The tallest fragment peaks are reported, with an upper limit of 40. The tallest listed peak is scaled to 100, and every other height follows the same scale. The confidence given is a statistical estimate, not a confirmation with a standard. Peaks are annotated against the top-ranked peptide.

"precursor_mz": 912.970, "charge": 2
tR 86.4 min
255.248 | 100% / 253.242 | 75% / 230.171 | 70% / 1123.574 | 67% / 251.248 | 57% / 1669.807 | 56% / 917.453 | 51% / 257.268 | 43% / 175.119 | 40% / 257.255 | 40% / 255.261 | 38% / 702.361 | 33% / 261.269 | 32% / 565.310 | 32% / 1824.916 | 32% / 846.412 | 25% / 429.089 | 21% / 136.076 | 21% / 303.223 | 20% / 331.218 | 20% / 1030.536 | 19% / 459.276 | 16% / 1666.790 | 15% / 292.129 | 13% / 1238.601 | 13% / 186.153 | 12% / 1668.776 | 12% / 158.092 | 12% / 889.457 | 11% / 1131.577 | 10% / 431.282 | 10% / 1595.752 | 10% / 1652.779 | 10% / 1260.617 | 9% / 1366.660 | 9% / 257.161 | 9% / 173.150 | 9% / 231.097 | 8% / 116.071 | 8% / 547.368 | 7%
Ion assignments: {"175.119": "y1", "565.310": "y4", "1123.574": "y10", "1238.601": "y11", "1366.660": "y12", "331.218": "b1", "459.276": "b2", "702.361": "b4", "846.412": "b6", "917.453": "b7", "1030.536": "b8", "1131.577": "b9", "1260.617": "b10", "158.092": "y1-NH3", "257.161": "y2-NH3", "303.223": "a1", "431.282": "a2", "889.457": "a7", "136.076": "imm. Y", "230.171": "intact tag"}
First choice: [TMT6plex]-TQQDSGALTEYQVR (prob. 0.99)
Formula: C74[13C]4H126N21[15N]O28; Monoisotopic mass: 1823.9216 Da; Explained intensity: 45%; Neutral mass: 1823.925 Da; Residues whose order the peaks leave open: S5-G6, Y11-V13

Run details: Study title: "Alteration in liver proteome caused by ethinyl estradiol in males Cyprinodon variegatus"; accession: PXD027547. Species of origin: Cyprinodon variegatus. Liver proteins extracted in urea/thiourea/CHAPS by sonication, acetone precipitated, trypsin digested, TMT10-plex labelled, pooled, high-pH reversed-phase fractionated into 8 fractions; nanoLC (EASY-nLC) ESI-MS/MS on LTQ Orbitrap Elite. Enzyme used for proteolysis: trypsin. Data were collected on LTQ Orbitrap Elite.